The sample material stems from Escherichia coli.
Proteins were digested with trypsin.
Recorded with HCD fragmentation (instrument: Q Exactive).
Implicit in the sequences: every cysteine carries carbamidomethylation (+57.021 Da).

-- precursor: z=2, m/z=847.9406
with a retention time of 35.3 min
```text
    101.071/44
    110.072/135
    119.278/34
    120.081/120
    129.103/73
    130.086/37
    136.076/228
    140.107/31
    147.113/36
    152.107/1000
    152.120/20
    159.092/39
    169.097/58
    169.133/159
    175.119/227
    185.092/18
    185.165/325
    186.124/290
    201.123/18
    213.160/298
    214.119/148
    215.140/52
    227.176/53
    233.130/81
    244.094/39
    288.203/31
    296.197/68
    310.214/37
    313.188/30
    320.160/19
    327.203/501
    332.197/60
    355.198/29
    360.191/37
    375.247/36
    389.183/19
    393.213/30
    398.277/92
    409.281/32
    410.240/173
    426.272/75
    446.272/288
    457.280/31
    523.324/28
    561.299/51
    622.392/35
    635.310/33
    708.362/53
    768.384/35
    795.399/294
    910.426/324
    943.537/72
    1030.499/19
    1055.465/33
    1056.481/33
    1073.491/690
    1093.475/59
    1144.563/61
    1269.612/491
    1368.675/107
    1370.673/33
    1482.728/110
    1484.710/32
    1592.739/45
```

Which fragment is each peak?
{"y1": 175.119, "y2": 288.203, "y4": 446.272, "y5": 561.299, "y6": 708.362, "y7": 795.399, "y8": 910.426, "y9": 1073.491, "y10": 1269.612, "y10^2": 635.310, "y11": 1368.675, "y12": 1482.728, "b2": 213.160, "b3": 327.203, "b4": 426.272, "b5": 622.392, "a2": 185.165, "a4": 398.277, "int VN-CO": 186.124, "int VN": 214.119, "int VK(cr)": 296.197, "int VNV": 313.188, "int K(cr)Y-CO": 332.197, "int K(cr)Y": 360.191, "int NVK(cr)": 410.240, "F immonium": 120.081, "Y immonium": 136.076}

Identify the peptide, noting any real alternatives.
LVNVK(cr)YDSFDSALR
Conf.: 99%

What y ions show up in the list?
y1, y2, y4, y5, y6, y7, y8, y9, y10, y11 and y12.

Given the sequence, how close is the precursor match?
Against the calculated m/z of 847.9410, the error is -0.5 ppm.

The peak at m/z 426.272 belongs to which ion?
Assignment for m/z 426.272: b4, i.e. the first 4 residues (LVNV), charge 1+.